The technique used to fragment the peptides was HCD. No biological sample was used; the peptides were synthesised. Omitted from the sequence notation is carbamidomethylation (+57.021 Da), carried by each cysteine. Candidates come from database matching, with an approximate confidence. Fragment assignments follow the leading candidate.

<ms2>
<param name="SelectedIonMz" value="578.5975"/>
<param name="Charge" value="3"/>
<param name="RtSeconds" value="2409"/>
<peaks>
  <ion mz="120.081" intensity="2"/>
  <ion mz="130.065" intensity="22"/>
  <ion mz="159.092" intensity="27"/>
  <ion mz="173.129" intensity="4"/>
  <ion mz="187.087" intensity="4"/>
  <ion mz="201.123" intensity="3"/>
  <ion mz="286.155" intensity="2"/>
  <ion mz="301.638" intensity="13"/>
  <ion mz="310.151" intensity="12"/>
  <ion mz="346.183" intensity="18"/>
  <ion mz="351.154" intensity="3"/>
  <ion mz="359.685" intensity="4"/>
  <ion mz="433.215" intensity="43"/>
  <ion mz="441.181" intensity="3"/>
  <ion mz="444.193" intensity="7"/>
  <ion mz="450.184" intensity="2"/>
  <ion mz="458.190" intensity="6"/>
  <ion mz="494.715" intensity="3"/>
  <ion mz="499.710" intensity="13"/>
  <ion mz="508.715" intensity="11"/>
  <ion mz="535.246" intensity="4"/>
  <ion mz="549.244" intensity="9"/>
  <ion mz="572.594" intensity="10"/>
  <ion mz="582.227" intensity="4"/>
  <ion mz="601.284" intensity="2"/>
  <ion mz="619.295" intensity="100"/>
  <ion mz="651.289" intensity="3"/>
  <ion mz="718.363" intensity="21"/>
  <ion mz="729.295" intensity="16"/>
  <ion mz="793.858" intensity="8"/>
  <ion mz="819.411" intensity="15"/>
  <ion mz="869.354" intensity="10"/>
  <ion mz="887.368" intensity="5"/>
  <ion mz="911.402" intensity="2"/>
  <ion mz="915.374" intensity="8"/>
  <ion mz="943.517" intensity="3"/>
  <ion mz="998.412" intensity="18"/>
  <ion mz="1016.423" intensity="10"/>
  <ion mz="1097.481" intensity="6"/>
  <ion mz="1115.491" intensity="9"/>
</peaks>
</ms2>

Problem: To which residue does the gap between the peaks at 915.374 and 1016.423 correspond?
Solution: Between the peaks lies a gap of 101.049, matching threonine (T), for which the residue mass is 101.048.

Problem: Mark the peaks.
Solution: y3 +GNR 346.183; y4 +S 433.215; y5 +W 619.295; y5++ 310.151; y6 +V 718.363; y6++ 359.685; y7 +T 819.411; b5 582.227; b6 +F 729.295; b7 +W 915.374; b7++ 458.190; b8 +T 1016.423; b8++ 508.715; b9 +V 1115.491; b10++ +W 651.289; y5-H2O 601.284; y5-NH3++ 301.638; b8-H2O 998.412; b8-H2O++ 499.710; b9-H2O 1097.481; b9-H2O++ 549.244; precursor-H2O+++ 572.594; int TV-CO 173.129; int TV 201.123; int VW 286.155; imm(F) 120.081; imm(W) 159.092

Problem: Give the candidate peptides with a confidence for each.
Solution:
#1 NSHQDFWTVWSGNR - 0.99

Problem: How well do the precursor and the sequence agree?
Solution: A theoretical m/z of 578.5975 puts the error at 0.0 ppm.

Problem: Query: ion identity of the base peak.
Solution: Ion y5 is the peak at m/z 619.295: the last 5 residues (WSGNR), charge 1+.

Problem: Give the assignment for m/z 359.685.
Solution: m/z 359.685 is due to y6++, that is, the last 6 residues (VWSGNR), charge 2+.